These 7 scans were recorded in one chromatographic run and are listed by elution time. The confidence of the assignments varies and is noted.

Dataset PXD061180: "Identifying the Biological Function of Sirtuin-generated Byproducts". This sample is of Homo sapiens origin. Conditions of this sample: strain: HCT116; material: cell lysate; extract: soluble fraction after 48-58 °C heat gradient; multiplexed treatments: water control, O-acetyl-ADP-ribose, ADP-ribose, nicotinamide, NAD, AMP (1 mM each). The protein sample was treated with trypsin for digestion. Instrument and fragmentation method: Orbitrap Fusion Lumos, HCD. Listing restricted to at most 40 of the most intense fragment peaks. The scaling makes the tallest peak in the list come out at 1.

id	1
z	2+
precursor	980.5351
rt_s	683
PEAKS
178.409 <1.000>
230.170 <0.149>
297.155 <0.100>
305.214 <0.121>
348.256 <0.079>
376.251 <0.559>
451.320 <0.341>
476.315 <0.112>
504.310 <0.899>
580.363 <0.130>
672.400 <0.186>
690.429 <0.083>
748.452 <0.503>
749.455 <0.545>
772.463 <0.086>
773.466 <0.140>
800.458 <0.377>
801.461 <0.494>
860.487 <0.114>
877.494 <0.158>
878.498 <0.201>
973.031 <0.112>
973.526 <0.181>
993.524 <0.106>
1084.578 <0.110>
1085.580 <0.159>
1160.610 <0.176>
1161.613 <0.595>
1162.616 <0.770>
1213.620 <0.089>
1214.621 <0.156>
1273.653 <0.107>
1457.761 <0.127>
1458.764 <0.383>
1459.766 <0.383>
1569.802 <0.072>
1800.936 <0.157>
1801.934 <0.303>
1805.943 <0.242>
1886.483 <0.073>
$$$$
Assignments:
  451.320 y(1)
  580.363 y(2)
  748.452 y(4)
  877.494 y(5)
  1160.610 y(8)
  376.251 b(1)
  504.310 b(2)
  672.400 b(4)
  800.458 b(5)
  348.256 a(1)
  476.315 a(2)
  772.463 a(5)
  297.155 int(QPA)
  305.214 cleaved tag
Peptide candidates:
#1 (+304.21)-AQPAQPADEPAEK(+304.21) (99%)
Mods: a TMTpro tag on the N-terminus and a TMTpro tag on K13; Chemical formula: C73[13C]14H140N18[15N]4O28; Mass error: -0.1 ppm; Explained intensity: 36%; Bond coverage: 8 of 12; From protein: Proteasome subunit alpha type-1 (PSMA1, P25786)

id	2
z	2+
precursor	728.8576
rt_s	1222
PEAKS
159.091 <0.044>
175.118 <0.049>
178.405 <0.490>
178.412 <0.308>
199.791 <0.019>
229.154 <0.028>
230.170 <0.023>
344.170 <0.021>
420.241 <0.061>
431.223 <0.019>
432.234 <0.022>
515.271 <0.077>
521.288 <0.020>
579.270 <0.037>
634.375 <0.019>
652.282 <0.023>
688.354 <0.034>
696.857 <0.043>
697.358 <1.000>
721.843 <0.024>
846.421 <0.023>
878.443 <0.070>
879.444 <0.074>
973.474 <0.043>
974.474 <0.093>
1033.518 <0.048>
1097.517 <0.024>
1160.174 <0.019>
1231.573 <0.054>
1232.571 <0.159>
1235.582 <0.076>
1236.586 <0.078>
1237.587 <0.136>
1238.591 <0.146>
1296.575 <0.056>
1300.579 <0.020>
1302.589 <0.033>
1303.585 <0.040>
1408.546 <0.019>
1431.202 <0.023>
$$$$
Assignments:
  175.118 y(1)
  432.234 y(3)
  579.270 y(4)
  420.241 b(1)
  521.288 b(2)
  634.375 b(3)
  878.443 b(5)
  344.170 y(2)-NH3
  515.271 y(4)-CH4SO
  973.474 y(8)-CH4SO
  696.857 precursor-CH4SO^2
  159.091 imm(W)
  879.444 b(5) M+1
Peptide candidates:
#1 (+304.21)-DTLEDM(+15.99)AWR (90%)
Mods: a TMTpro tag on the N-terminus and oxidation on M6; Chemical formula: C56[13C]7H98N14[15N]2O21S; Mass error: +1.2 ppm; Explained intensity: 16%; Bond coverage: 6 of 8; From protein: Ferric-chelate reductase 1 (FRRS1, Q6ZNA5)

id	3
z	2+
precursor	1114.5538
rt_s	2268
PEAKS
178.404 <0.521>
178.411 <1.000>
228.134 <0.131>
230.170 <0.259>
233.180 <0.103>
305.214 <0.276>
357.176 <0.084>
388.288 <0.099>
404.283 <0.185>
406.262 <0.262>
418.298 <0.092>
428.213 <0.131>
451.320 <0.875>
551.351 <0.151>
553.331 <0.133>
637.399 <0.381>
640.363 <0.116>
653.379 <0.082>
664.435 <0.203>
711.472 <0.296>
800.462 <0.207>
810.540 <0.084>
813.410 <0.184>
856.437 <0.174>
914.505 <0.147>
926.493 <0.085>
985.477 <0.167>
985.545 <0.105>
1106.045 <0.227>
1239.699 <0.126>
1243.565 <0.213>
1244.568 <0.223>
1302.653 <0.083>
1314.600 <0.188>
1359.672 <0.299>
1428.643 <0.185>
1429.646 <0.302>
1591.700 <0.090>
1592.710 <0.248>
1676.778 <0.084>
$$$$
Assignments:
  451.320 y(1)
  637.399 y(2)
  800.462 y(3)
  914.505 y(4)
  985.545 y(5)
  406.262 b(1)
  553.331 b(2)
  640.363 b(3)
  856.437 b(5)
  985.477 b(6)
  1243.565 b(8)
  1314.600 b(9)
  1428.643 b(10)
  1591.700 b(11)
  1106.045 precursor-NH3^2
  305.214 cleaved tag
  1244.568 b(8) M+1
  1429.646 b(10) M+1
Peptide candidates:
#1 (+304.21)-TFSSEEEEANYWK(+304.21) (99%)
Mods: a TMTpro tag on the N-terminus and a TMTpro tag on K13; Chemical formula: C88[13C]14H148N18[15N]4O33; Mass error: +0.0 ppm; Explained intensity: 49%; Bond coverage: 10 of 12; From protein: Nuclear distribution protein nudE homolog 1 (NDE1, Q9NXR1)

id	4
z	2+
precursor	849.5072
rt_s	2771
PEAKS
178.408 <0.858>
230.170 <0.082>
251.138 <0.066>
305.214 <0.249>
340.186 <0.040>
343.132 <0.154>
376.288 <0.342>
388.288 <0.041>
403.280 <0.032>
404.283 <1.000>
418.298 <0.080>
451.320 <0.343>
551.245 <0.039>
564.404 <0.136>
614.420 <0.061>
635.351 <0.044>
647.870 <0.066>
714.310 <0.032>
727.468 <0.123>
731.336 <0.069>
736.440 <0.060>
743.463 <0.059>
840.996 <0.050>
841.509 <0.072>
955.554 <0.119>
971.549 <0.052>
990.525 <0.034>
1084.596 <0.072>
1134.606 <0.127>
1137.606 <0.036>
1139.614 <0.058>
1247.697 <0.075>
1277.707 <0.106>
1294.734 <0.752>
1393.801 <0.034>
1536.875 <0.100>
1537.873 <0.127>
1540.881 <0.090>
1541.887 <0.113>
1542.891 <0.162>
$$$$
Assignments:
  451.320 y(1)
  564.404 y(2)
  727.468 y(3)
  841.509 y(4)
  955.554 y(5)
  1084.596 y(6)
  1294.734 y(8)
  647.870 y(8)^2
  404.283 b(1)
  614.420 b(3)
  743.463 b(4)
  971.549 b(6)
  1134.606 b(7)
  1247.697 b(8)
  1277.707 y(8)-NH3
  376.288 a(1)
  840.996 precursor-NH3^2
  340.186 int(PLE)
  731.336 int(PLENNY)
  305.214 cleaved tag
Peptide candidates:
#1 (+304.21)-VPLENNYLK(+304.21) (99%)
Mods: a TMTpro tag on the N-terminus and a TMTpro tag on K9; Chemical formula: C66[13C]14H130N14[15N]4O21; Mass error: -0.6 ppm; Explained intensity: 64%; Bond coverage: 7 of 8; From protein: Outer kinetochore KNL1 complex subunit KNL1 (KNL1, Q8NG31)

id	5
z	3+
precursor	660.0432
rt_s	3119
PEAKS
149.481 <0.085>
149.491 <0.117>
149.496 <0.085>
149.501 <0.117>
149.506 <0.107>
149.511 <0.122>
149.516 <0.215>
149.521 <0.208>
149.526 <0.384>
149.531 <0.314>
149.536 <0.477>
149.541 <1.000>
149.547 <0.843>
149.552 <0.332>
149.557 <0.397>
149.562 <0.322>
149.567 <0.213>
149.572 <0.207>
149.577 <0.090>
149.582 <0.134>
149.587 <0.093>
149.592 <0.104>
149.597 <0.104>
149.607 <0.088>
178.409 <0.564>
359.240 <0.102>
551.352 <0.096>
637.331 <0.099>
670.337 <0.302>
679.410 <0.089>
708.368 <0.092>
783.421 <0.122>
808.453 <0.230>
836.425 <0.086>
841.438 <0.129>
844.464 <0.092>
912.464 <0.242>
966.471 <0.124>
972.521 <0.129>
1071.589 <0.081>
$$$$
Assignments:
  844.464 y(8)
  972.521 y(9)
  1071.589 y(10)
  551.352 b(2)
  679.410 b(3)
  808.453 b(4)
Peptide candidates:
#1 (+304.21)-FVQEVVQSQQVAVGR (90%)
Mods: a TMTpro tag on the N-terminus; Chemical formula: C81[13C]7H145N23[15N]2O26; Mass error: +5.5 ppm; Explained intensity: 8%; Bond coverage: 6 of 14; From protein: Rho guanine nucleotide exchange factor 1 (ARHGEF1, Q92888)

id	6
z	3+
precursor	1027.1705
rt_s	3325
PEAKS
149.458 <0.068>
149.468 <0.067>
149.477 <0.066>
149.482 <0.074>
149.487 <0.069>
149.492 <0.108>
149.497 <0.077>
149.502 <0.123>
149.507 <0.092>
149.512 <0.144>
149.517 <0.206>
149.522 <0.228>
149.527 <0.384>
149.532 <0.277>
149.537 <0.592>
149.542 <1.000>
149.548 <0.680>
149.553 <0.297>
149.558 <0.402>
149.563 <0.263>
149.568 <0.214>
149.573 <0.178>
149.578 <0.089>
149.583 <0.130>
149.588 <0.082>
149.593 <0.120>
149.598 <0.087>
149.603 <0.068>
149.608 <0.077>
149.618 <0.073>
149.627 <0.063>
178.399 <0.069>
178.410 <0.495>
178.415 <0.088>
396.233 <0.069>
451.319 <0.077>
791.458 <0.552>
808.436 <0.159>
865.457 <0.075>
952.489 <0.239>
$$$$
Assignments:
  451.319 y(1)
  791.458 y(4)
  396.233 y(4)^2
  808.436 b(5)
  865.457 b(6)
  952.489 b(7)
Peptide candidates:
#1 (+304.21)-SSSLEGSPDEFSNDFGQSLPNEK(+304.21) (60%)

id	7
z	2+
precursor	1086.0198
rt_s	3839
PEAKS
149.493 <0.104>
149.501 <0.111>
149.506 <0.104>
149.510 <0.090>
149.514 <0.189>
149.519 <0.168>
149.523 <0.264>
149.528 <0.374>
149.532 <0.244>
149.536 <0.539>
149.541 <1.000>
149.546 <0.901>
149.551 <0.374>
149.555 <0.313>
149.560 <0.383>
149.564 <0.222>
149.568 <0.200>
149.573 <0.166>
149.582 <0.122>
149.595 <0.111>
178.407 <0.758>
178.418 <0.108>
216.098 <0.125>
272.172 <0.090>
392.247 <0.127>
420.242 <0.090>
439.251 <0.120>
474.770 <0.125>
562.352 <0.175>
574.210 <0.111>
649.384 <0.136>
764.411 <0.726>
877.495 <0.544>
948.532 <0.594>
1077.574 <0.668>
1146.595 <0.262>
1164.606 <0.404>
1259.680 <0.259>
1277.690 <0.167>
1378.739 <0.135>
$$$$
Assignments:
  392.247 b(1)
  562.352 b(3)
  649.384 b(4)
  764.411 b(5)
  877.495 b(6)
  948.532 b(7)
  1077.574 b(8)
  1164.606 b(9)
  1277.690 b(10)
  1378.739 b(11)
  1146.595 b(9)-H2O
  1259.680 b(10)-H2O
Peptide candidates:
#1 (+304.21)-SGLSDLAESLTNDNETNS (99%)
Mods: a TMTpro tag on the N-terminus; Chemical formula: C81[13C]7H144N22[15N]2O39; Mass error: +2.4 ppm; Explained intensity: 36%; Bond coverage: 10 of 17; From protein: THO complex subunit 1 (THOC1, Q96FV9)